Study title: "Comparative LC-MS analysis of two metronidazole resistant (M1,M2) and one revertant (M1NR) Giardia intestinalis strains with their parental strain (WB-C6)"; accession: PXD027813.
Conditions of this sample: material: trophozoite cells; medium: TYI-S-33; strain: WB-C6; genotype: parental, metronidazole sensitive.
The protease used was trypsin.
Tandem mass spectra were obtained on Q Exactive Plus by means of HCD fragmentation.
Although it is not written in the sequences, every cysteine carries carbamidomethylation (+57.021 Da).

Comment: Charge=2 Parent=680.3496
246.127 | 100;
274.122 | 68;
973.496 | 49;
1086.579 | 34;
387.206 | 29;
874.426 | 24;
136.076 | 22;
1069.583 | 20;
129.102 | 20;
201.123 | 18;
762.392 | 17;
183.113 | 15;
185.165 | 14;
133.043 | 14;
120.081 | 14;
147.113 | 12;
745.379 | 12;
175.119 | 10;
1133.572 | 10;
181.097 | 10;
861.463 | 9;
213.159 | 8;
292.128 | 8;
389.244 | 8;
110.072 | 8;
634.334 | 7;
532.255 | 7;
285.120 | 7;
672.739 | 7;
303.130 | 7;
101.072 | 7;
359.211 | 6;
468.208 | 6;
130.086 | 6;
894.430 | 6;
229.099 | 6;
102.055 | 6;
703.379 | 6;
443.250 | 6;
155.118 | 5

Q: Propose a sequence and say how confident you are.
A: CLIVENNQLEK (almost certain)

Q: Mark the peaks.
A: 246.127 is a(2)+, 274.122 is b(2)+, 973.496 is y(8)+, 1086.579 is y(9)+, 387.206 is b(3)+, 874.426 is y(7)+, 129.102 is y(1)-H2O+, 185.165 is internal-IV-CO, 133.043 is a(1)+, 147.113 is y(1)+, 745.379 is y(6)+, 213.159 is internal-IV, 389.244 is y(3)+, 101.072 is imm Q, 359.211 is a(3)+, 130.086 is y(1)-NH3+, 102.055 is imm E
Probably mixed in: EVGNTVQNMTLR, charge 2, m/z 681.35; its peaks: 175.119 is y(1)+, 634.334 is y(5)+, 762.392 is y(6)+, 861.463 is y(7)+, 1133.572 is y(10)+